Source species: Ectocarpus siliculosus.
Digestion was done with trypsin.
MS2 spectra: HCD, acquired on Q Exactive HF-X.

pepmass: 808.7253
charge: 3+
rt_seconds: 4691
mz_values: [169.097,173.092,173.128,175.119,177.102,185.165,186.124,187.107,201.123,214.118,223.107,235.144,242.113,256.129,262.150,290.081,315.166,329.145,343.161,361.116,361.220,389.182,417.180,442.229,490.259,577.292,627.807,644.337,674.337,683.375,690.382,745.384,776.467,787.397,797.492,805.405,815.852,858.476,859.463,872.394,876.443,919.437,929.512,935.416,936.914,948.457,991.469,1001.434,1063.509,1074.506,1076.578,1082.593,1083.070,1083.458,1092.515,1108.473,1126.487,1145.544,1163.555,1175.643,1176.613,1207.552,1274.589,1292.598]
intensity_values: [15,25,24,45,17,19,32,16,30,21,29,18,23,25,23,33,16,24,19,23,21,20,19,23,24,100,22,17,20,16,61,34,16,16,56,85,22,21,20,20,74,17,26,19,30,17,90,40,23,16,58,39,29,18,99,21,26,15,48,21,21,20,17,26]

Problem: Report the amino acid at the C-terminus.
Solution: Arginine (R)

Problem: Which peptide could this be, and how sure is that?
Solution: VSSINSISALC[Carbamidomethyl]EATDADISEVSR (0.99)

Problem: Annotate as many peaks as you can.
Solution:
mz,ion
169.097,b2-H2O
173.092,AT internal
173.128,SI-CO internal
175.119,y1
187.107,b2
201.123,SI internal
256.129,b3-H2O
262.150,y2
290.081,C[Carbamidomethyl]E internal
315.166,SIN internal
361.116,C[Carbamidomethyl]EA internal
361.220,y3
490.259,y4
577.292,y5
683.375,b7-H2O
690.382,y6
787.397,y7-H2O
805.405,y7
876.443,y8
991.469,y9
1074.506,y10-H2O
1092.515,y10
1145.544,y11-H2O
1163.555,y11
1274.589,y12-H2O
1292.598,y12

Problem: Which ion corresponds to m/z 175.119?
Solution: That peak, m/z 175.119, is y1: the last residue (R), charge 1+.

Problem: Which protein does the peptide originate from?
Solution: UDP-glucose 6-dehydrogenase (UGD, D7FGR7), residues 221 to 243.

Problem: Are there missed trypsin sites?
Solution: None.

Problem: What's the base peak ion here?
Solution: m/z 577.292 corresponds to y5, i.e. the last 5 residues (SEVSR), charge 1+.